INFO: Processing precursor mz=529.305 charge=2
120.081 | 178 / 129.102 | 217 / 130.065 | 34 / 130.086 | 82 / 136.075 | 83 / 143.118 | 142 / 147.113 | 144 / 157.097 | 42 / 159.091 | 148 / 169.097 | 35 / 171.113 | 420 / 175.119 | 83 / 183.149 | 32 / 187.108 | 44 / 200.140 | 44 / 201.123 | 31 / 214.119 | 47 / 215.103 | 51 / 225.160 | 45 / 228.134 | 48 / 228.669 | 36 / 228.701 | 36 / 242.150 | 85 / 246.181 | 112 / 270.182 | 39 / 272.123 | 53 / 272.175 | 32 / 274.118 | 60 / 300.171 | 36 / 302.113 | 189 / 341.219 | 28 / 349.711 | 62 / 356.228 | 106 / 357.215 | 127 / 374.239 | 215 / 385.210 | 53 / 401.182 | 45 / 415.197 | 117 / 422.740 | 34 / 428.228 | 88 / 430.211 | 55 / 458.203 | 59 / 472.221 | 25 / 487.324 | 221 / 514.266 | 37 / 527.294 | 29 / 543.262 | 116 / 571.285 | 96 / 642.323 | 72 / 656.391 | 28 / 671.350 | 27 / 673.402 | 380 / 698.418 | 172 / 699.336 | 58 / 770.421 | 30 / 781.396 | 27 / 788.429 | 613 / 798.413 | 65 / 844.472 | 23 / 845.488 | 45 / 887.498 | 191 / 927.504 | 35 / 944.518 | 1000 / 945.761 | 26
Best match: LGVDWNLLK - 80%; LGVDWLNLK - 15%
Neutral mass: 1056.595 Da
What each peak is, taking the likeliest candidate: 147.113 = y1, 487.324 = y4, 673.402 = y5, 788.429 = y6, 887.498 = y7, 944.518 = y8, 171.113 = b2, 270.182 = b3, 385.210 = b4, 571.285 = b5, 798.413 = b7, 129.102 = y1-H2O, 130.086 = y1-NH3, 770.421 = y6-H2O, 143.118 = a2, 357.215 = a4, 157.097 = int. GV, 187.108 = int. VD-CO, 200.140 = int. NL-CO, 215.103 = int. VD, 228.134 = int. NL, 272.123 = int. GVD, 274.118 = int. DW-CO, 302.113 = int. DW, 341.219 = int. NLL, 401.182 = int. VDW, 458.203 = int. GVDW, 527.294 = int. WNLL, 159.091 = imm. W

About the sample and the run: Protease used: trypsin. Spectra were recorded on Q Exactive HF using HCD fragmentation.